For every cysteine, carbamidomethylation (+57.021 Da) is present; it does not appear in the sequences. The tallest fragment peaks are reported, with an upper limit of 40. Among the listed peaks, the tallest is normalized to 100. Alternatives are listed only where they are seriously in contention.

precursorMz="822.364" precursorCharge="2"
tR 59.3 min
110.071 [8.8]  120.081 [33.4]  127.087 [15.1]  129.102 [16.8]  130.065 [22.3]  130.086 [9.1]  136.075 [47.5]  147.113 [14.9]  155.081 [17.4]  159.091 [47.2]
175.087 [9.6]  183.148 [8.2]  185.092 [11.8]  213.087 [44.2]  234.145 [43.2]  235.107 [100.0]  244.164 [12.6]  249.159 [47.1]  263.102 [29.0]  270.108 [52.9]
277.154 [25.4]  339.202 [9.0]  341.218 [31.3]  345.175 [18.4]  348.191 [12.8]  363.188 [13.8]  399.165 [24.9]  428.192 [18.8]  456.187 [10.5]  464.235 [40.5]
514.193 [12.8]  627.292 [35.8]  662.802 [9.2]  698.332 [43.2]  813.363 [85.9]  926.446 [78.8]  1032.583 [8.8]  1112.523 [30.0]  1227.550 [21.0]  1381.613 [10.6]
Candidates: {"DFGPDWLDAYTESK": "99%"}
Molecular formula: C75H102N16O26
Calculated monoisotopic mass: 1642.7151 Da
Intensity explained: 81%
Bonds covered: 12 of 13
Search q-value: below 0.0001
Observed mass: 1642.713 Da
Order not fixed by the main ion series: D1-F2
Fragment ions: 147.113 y(1), 234.145 y(2), 363.188 y(3), 464.235 y(4), 627.292 y(5), 698.332 y(6), 813.363 y(7), 926.446 y(8), 1112.523 y(9), 1227.550 y(10), 662.802 y(11)^2, 1381.613 y(12), 263.102 b(2), 129.102 y(1)-H2O, 130.086 y(1)-NH3, 345.175 y(3)-H2O, 399.165 b(4)-H2O, 514.193 b(5)-H2O, 235.107 a(2), 127.087 internal GP-CO, 155.081 internal GP, 185.092 internal PD-CO, 213.087 internal PD, 270.108 internal GPD, 456.187 internal GPDW, 120.081 immonium F, 136.075 immonium Y, 159.091 immonium W

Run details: The protein sample was treated with trypsin for digestion. Spectra from Q Exactive, fragmentation method HCD.